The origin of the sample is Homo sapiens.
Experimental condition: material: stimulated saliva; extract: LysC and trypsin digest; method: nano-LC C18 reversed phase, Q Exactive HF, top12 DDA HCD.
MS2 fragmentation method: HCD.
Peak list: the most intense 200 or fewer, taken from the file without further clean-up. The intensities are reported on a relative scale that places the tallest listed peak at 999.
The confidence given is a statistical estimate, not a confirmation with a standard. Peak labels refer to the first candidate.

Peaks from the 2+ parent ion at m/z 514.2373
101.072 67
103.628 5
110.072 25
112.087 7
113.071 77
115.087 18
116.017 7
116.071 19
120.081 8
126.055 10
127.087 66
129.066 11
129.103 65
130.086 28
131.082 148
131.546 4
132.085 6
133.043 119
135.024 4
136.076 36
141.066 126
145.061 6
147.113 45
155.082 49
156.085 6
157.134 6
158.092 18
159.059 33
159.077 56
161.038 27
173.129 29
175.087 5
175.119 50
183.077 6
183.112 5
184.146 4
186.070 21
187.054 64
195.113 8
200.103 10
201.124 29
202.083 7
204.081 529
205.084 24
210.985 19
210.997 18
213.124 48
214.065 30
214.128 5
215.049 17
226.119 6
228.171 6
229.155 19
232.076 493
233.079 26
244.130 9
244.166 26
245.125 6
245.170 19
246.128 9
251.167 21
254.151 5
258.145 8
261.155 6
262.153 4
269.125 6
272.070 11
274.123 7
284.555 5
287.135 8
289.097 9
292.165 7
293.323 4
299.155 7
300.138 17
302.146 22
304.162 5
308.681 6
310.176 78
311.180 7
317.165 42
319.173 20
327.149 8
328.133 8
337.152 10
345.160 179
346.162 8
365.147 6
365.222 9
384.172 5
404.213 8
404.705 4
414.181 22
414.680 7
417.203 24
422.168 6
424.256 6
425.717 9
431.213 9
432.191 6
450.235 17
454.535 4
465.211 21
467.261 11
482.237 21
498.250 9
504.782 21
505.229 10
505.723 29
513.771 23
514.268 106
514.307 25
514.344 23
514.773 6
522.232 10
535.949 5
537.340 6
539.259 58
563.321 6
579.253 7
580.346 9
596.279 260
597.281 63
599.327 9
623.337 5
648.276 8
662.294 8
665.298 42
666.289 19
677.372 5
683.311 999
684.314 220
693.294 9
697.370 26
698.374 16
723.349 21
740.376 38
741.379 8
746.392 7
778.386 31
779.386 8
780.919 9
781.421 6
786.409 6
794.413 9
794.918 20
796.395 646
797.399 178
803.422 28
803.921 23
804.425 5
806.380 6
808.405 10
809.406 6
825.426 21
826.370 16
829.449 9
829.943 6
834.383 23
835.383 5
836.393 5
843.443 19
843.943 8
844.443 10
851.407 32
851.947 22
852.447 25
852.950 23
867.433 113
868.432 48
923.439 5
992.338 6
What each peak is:
| m/z | ion |
|---|---|
| 175.119 | y1+ |
| 262.153 | y2+ |
| 319.173 | y3+ |
| 482.237 | y4+ |
| 539.259 | y5+ |
| 596.279 | y6+ |
| 683.311 | y7+ |
| 796.395 | y8+ |
| 867.433 | y9+ |
| 232.076 | b2+ |
| 345.160 | b3+ |
| 432.191 | b4+ |
| 158.092 | y1-NH3+ |
| 245.125 | y2-NH3+ |
| 302.146 | y3-NH3+ |
| 465.211 | y4-NH3+ |
| 522.232 | y5-NH3+ |
| 579.253 | y6-NH3+ |
| 665.298 | y7-H2O+ |
| 666.289 | y7-NH3+ |
| 778.386 | y8-H2O+ |
| 214.065 | b2-H2O+ |
| 327.149 | b3-H2O+ |
| 414.181 | b4-H2O+ |
| 133.043 | a1+ |
| 204.081 | a2+ |
| 317.165 | a3+ |
| 505.229 | precursor-H2O++ |
| 505.723 | precursor-NH3++ |
| 145.061 | internal SG |
| 173.129 | internal IS-CO |
| 183.112 | internal IS-H2O |
| 201.124 | internal IS |
| 202.083 | internal SGG |
| 258.145 | internal ISG |
| 365.147 | internal SGGY |
| 112.087 | immonium R-NH3 |
| 136.076 | immonium Y |
| 205.084 | a2+ M+1 |
| 233.079 | b2+ M+1 |
| 346.162 | b3+ M+1 |
| 597.281 | y6+ M+1 |
| 684.314 | y7+ M+1 |
| 779.386 | y8-H2O+ M+1 |
| 797.399 | y8+ M+1 |
| 868.432 | y9+ M+1 |
Proposed peptide: C(+57.02)AISGGYGSR [almost certain, 99%]
Theoretical neutral mass: 1026.4553 Da
Precursor error: +4.6 ppm
Matched intensity: 66%
Measured neutral mass: 1026.460 Da
Residues whose order the peaks leave open: none